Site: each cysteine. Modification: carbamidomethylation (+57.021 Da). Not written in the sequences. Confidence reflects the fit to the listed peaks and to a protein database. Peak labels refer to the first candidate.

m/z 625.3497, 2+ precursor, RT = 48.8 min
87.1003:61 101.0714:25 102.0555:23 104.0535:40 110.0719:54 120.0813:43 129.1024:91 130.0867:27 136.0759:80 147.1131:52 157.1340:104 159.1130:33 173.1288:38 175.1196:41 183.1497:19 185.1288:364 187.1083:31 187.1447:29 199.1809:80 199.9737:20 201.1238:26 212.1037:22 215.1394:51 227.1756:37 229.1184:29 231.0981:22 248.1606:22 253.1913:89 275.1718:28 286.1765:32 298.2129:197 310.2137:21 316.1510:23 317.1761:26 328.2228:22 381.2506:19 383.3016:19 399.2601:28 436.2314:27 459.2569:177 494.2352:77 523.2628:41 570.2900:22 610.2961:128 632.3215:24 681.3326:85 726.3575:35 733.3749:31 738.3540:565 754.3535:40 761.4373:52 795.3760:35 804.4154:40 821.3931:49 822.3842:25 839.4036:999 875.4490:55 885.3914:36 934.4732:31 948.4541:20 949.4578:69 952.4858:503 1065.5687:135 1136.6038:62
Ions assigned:
175.1196,y(1)
436.2314,y(4)
523.2628,y(5)
610.2961,y(6)
681.3326,y(7)
738.3540,y(8)
839.4036,y(9)
952.4858,y(10)
1065.5687,y(11)
1136.6038,y(12)
185.1288,b(2)
298.2129,b(3)
821.3931,y(9)-H2O
934.4732,y(10)-H2O
157.1340,a(2)
187.1447,IT-CO internal
199.1809,II-CO internal
215.1394,IT internal
227.1756,II internal
310.2137,IIT-H2O internal
328.2228,IIT internal
399.2601,AIIT internal
120.0813,immonium F
Proposed peptide: IAIITGASSGFGR
ID confidence: 99%
Matched intensity: 68%; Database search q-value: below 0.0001; Source protein: Oxidoreductase, short chain dehydrogenase/reductase family protein (FUT82_10725, A0A0B7GVI2); Location: 4-16
Probable second peptide in the scan: VHEQPYMIAATDLEGAK (3+, m/z 624.98): y(1) 147.1131, y(3) 275.1718, b(4) 494.2352, y(6) 632.3215, y(7) 733.3749, b(6) 754.3535, y(8) 804.4154, y(9) 875.4490, b(7) 885.3914

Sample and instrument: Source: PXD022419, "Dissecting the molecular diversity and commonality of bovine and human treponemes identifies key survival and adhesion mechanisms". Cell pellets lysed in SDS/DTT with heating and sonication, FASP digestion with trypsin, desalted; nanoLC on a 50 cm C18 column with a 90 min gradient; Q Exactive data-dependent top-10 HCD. The sample: organism: Treponema phagedenis; material: cell pellet. The proteins underwent trypsin digestion. Acquisition instrument: Q Exactive.